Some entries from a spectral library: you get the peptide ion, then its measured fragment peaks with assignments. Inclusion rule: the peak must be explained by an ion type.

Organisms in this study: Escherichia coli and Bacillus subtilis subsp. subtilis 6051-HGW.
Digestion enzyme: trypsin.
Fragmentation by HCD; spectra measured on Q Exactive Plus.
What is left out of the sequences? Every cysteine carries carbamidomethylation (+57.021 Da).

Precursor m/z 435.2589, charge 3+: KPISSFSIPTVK
- {120.081, 75%} (Imm-F)
- {129.102, 25%} (y1-H2O)
- {130.086, 8%} (y1-NH3)
- {147.113, 16%} (y1)
- {171.113, 3%} (internal PT-CO)
- {173.128, 14%} (internal IS-CO)
- {181.097, 20%} (internal PT-H2O)
- {183.149, 7%} (internal PI-CO)
- {199.107, 11%} (internal PT)
- {201.123, 5%} (internal IS)
- {211.144, 2%} (internal PI)
- {222.644, 29%} (y4²⁺)
- {226.153, 1%} (b2)
- {228.170, 2%} (y2-H2O)
- {246.181, 20%} (y2)
- {280.166, 18%} (internal PIS-H2O)
- {298.176, 10%} (internal PIS)
- {321.228, 7%} (b3-H2O)
- {329.217, 1%} (y3-H2O)
- {339.238, 8%} (b3)
- {347.228, 14%} (y3)
- {365.201, 2%} (b7-H2O²⁺)
- {385.208, 2%} (internal PISS)
- {408.258, 9%} (b4-H2O)
- {426.270, 20%} (b4)
- {444.281, 100%} (y4)
- {495.291, 13%} (b5-H2O)
- {513.303, 27%} (b5)
- {557.364, 6%} (y5)
- {644.396, 17%} (y6)
- {660.372, 16%} (b6)
- {729.393, 29%} (b7-H2O)
- {747.404, 37%} (b7)
- {860.494, 2%} (b8)
P(correct): 99%

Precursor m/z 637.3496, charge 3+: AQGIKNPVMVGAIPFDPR
- {157.096, 2%} (internal VG)
- {169.133, 3%} (internal PV-CO)
- {175.119, 10%} (y1)
- {183.076, 3%} (b2-NH3)
- {197.128, 1%} (internal PV)
- {200.103, 6%} (b2)
- {203.121, 3%} (internal VM-CO)
- {228.134, 3%} (internal VGA)
- {231.115, 1%} (internal VM)
- {254.161, 1%} (y2-H2O)
- {255.145, 4%} (y2-NH3)
- {257.124, 3%} (b3)
- {272.171, 100%} (y2)
- {288.137, 2%} (internal MVG)
- {316.163, 4%} (y5²⁺)
- {346.687, 5%} (b7-NH3²⁺)
- {355.201, 6%} (b7²⁺)
- {360.155, 8%} (internal PFD)
- {404.736, 4%} (b8²⁺)
- {470.256, 4%} (b9²⁺)
- {519.789, 1%} (b10²⁺)
- {548.304, 5%} (b11²⁺)
- {594.333, 1%} (b6-H2O)
- {612.347, 7%} (b6)
- {631.319, 27%} (y5)
- {726.400, 1%} (y6-H2O)
- {744.404, 3%} (y6)
- {808.469, 9%} (b8)
- {872.461, 9%} (y8)
- {939.511, 7%} (b9)
- {971.531, 3%} (y9)
- {1102.568, 5%} (y10)
- {1166.630, 5%} (b12)
P(correct): 99%